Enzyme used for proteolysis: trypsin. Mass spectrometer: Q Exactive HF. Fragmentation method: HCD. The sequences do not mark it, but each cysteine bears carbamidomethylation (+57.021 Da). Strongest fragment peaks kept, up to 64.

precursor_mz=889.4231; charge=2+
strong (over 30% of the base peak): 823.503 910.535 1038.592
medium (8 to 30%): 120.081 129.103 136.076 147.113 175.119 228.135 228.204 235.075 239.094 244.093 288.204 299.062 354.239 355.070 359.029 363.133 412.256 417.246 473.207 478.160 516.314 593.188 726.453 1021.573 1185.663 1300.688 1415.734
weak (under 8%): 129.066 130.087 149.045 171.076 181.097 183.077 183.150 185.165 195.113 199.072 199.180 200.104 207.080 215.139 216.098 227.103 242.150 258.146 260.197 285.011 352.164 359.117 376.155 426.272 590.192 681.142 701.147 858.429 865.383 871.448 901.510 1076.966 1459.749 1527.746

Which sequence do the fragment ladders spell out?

Precursor record: m/z 889.4231 | charge 2+ | neutral mass 1776.832 Da.

y series, C-terminal residue first, counted from water plus a proton (19.018):
y1 175.119: +156.101 = R
y2 288.204: +113.085 = L/I
y3 417.246: +129.042 = E
y4 516.314: +99.068 = V
y6 726.453: +210.139 = a gap that could be L/I + P
y7 823.503: +97.050 = P
y8 910.535: +87.032 = S
y9 1038.592: +128.057 = Q
y10 1185.663: +147.071 = F
y11 1300.688: +115.025 = D
Going from the last y ion to the whole peptide (MH+): 477.15 = a gap, left open

From the N-terminus, the b series, with one proton (1.007) as its origin:
b2 235.075: +234.068 = a gap that could be M(+15.99) + S
b3 363.133: +128.058 = Q
b4 478.160: +115.027 = D
b5 593.188: +115.028 = D

Sequence with mass gaps: [gap 234.068]QDDFQSP[gap 210.139]VELR. Read L as L or I.

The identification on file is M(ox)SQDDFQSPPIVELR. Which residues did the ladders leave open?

Gap 234.068 -> M(ox)S (234.067)
Gap 210.139 -> PI (210.137)
The whole peptide comes to 1776.835 Da, against 1776.832 measured.

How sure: near certain, 99%
Fragment matches: y7 at 823.503 | y8 at 910.535 | y9 at 1038.592 | y1 at 175.119 | y4 at 516.314 | y2 at 288.204 | y3 at 417.246 | y6 at 726.453 | F immonium at 120.081 | y10 at 1185.663 | b5 at 593.188 | b2 at 235.075 | y11 at 1300.688 | b3 at 363.133 | y7^2+ at 412.256 | b4 at 478.160 | internal QD at 244.093 | y9-NH3 at 1021.573 | internal SQ at 216.098 | a2 at 207.080 | internal QDD at 359.117 | b2-CH4SO at 171.076 | internal PP at 195.113